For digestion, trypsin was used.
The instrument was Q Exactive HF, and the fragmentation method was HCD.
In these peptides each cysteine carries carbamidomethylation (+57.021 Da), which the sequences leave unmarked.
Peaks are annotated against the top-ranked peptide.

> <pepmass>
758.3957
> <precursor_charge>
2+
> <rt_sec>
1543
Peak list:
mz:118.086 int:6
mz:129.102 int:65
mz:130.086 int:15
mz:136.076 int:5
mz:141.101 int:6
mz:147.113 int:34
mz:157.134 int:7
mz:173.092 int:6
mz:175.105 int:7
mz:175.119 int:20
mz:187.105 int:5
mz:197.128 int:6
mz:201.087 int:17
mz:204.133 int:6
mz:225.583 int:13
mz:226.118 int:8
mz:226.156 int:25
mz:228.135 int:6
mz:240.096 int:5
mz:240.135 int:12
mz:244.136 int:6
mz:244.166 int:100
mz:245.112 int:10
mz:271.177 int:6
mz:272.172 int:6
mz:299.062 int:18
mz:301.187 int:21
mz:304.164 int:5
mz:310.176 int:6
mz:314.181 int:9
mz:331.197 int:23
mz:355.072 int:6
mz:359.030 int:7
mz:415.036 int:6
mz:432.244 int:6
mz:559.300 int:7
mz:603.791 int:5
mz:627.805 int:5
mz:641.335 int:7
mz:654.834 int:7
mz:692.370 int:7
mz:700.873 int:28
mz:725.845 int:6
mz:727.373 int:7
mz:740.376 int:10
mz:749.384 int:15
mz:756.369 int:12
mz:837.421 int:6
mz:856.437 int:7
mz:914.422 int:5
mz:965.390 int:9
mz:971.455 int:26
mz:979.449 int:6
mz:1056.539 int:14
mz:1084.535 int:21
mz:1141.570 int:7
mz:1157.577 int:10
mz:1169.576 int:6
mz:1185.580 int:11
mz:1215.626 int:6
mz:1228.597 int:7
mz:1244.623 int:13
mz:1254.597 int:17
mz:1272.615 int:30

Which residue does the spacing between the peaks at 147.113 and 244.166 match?
The separation is 97.053, consistent with proline (P) at residue mass 97.053.

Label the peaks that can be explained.
y1 +K 147.113
y2 +P 244.166
y3 +S 331.197
y4 +T 432.244
y13(2+) 700.873
b5 641.335
b6 +D 756.369
b9 +SGA 971.455
b10 +I 1084.535
b11 +T 1185.580
b12 +S 1272.615
y1-H2O 129.102
y1-NH3 130.086
y2-H2O 226.156
y13-NH3(2+) 692.370
b12-H2O 1254.597
b12-H2O(2+) 627.805
a10 1056.539
a12 1244.623
parent-H2O(2+) 749.384

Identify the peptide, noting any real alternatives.
DQQRLDSGAITSPK, 99%